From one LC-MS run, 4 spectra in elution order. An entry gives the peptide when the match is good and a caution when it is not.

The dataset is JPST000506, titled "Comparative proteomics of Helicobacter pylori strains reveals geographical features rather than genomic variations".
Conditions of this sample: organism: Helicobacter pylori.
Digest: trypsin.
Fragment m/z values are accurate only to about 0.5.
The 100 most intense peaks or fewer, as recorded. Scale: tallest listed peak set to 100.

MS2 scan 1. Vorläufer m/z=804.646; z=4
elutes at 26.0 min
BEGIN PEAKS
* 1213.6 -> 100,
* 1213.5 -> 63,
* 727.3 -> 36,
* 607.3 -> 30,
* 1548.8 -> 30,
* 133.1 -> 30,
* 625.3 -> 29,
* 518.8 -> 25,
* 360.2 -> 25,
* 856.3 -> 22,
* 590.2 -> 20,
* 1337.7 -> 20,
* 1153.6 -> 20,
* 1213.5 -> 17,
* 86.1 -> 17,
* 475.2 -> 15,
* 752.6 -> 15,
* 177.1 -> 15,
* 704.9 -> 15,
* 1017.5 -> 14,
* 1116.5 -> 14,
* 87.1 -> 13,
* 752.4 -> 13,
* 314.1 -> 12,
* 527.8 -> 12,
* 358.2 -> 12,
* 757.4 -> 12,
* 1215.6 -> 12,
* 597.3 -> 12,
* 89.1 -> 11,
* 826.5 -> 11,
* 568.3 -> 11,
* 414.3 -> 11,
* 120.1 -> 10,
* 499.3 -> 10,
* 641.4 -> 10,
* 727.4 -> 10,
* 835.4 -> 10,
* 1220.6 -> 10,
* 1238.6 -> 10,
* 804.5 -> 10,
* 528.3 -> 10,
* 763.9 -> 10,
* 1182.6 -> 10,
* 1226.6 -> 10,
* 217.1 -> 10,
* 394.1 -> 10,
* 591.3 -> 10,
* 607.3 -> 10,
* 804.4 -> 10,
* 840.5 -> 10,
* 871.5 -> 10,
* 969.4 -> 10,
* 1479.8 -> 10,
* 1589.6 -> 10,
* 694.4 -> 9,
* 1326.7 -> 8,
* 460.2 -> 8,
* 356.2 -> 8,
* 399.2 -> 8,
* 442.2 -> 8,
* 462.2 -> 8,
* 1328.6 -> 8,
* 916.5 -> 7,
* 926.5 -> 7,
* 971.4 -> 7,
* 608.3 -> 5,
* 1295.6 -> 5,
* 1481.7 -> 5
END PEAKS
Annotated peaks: no assignments
Interpretation: no confident match

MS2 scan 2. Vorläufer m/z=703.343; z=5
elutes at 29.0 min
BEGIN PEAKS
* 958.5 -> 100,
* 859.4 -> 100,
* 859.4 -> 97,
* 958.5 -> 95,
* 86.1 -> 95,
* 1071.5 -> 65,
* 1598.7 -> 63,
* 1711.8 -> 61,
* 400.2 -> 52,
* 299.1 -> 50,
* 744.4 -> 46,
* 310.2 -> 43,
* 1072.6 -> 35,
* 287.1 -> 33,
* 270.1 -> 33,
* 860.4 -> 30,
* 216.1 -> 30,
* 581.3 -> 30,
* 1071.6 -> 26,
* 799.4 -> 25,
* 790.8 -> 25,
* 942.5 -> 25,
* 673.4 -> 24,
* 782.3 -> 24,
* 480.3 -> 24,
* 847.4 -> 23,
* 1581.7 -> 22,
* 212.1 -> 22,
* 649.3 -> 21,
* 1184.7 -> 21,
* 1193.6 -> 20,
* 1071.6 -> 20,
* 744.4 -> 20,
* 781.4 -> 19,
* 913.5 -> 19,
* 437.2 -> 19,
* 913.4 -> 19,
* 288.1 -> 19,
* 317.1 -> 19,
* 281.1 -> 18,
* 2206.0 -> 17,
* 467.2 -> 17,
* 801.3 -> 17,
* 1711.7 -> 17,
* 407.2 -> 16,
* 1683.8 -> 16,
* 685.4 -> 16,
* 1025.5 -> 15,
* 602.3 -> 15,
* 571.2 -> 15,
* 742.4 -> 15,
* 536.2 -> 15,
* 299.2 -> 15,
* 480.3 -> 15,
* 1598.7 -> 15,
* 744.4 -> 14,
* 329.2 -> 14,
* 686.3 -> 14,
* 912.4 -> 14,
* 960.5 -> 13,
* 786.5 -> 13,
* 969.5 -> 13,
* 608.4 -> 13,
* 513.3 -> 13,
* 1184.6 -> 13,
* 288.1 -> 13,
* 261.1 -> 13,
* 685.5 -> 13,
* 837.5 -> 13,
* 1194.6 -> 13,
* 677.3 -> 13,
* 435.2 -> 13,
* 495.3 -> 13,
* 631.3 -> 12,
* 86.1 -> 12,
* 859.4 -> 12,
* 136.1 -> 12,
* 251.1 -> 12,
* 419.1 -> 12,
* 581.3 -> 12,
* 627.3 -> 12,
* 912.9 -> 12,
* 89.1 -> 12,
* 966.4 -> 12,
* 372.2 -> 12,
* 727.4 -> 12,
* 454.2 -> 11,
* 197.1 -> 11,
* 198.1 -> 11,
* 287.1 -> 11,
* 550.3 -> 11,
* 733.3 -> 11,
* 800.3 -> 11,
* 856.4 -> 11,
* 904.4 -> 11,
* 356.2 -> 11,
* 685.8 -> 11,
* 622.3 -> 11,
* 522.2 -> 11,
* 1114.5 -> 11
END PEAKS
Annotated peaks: no assignments
Interpretation: unidentified

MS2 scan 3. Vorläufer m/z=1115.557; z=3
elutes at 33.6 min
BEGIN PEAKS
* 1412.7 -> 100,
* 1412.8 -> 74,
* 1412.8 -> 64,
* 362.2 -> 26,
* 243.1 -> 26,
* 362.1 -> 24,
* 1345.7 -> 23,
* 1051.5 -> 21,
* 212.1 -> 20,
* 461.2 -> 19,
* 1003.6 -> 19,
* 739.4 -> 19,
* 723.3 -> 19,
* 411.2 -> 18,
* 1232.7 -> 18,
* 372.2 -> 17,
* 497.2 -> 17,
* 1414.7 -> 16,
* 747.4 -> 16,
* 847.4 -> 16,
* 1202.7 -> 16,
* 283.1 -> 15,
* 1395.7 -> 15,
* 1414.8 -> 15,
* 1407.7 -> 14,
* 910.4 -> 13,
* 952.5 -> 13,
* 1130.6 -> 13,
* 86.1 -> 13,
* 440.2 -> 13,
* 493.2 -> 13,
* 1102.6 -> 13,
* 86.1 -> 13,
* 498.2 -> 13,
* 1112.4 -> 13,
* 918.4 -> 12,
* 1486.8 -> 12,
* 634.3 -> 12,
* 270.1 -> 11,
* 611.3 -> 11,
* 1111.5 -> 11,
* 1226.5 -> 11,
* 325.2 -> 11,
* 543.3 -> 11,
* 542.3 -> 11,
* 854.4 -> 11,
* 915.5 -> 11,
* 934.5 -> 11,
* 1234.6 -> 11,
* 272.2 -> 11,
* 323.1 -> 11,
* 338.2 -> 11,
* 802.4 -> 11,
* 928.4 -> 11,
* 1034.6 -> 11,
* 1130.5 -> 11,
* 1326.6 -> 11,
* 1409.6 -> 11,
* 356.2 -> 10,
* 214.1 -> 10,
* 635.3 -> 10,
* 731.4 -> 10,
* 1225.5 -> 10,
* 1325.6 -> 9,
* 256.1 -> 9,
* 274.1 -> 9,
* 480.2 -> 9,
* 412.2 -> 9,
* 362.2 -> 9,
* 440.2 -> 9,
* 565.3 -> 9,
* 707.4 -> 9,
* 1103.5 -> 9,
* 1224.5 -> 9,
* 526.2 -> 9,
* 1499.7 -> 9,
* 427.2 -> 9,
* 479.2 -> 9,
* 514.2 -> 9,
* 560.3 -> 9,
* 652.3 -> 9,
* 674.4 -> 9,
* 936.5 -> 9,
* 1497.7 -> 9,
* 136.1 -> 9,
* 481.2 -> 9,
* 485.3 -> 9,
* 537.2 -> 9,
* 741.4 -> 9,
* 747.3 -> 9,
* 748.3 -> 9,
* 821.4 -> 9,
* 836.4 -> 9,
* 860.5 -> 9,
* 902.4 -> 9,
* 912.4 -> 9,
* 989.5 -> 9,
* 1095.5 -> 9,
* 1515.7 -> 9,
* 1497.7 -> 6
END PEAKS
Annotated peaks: {"86.1": "imm(L/I)", "136.1": "imm(Y)", "362.2": "y(3)", "461.2": "y(4)", "493.2": "b(4)", "542.3": "y(5)-H2O", "543.3": "y(5)-NH3", "560.3": "y(5)", "674.4": "y(6)", "747.3": "b(7)-H2O", "802.4": "y(7)", "910.4": "b(8)-H2O", "928.4": "b(8)", "1111.5": "b(10)-H2O", "1130.6": "y(10)", "1224.5": "b(11)-H2O", "1225.5": "b(11)-NH3", "1325.6": "b(12)-H2O", "1497.7": "b(14)-H2O or y(14)-H2O", "1515.7": "b(14) or y(14)"}
Interpretation: YSELGNTYNSITTALSNISNAQSLQNVVSKK (0.90)
Formula: C143H234N40O52

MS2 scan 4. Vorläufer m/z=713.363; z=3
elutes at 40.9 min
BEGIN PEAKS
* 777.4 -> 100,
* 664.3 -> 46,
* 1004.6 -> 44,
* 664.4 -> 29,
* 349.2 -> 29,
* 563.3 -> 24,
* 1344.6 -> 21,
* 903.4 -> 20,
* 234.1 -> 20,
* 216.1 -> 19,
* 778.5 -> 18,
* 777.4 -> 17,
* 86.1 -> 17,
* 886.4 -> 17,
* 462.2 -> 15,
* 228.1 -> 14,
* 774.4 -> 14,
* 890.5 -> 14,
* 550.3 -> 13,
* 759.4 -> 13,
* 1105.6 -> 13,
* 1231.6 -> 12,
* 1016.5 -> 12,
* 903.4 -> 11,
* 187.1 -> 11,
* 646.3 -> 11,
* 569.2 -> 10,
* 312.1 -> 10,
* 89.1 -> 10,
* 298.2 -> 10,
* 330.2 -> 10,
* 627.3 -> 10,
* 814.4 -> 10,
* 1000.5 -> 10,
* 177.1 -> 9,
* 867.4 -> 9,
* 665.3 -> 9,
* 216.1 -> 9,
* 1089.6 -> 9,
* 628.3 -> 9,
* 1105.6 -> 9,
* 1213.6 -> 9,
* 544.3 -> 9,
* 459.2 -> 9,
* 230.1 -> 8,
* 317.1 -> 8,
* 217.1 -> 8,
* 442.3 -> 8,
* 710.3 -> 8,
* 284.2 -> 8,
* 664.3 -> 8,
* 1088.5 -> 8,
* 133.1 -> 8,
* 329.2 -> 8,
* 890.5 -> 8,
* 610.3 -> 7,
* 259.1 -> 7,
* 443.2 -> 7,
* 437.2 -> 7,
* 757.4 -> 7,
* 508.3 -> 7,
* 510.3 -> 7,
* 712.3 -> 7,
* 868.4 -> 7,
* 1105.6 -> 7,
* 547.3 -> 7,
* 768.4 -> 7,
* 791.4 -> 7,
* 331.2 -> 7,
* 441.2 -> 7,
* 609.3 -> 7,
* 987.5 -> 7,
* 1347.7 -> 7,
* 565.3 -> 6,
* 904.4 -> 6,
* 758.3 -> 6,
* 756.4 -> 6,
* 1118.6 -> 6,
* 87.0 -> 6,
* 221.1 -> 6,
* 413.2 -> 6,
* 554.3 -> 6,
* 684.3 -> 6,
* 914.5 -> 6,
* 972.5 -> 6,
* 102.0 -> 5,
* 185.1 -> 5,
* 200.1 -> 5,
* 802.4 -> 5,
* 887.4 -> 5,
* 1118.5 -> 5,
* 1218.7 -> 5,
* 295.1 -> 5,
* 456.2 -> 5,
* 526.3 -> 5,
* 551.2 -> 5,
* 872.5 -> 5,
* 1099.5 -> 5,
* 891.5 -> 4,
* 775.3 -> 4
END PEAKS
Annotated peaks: {"86.1": "imm(L/I)", "102.0": "a(1)", "187.1": "y(3)^2", "259.1": "b(2)", "544.3": "y(5)", "550.3": "b(4)", "551.2": "b(4) 13C", "646.3": "b(5)-H2O", "664.3": "b(5)", "759.4": "b(6)-H2O", "777.4": "b(6)", "778.5": "b(6) 13C", "872.5": "b(7)-H2O", "890.5": "b(7)", "891.5": "b(7) 13C", "1004.6": "y(17)^2"}
Interpretation: EEYQNLLEFISDLNGILK (0.95)
Formula: C97H152N22O32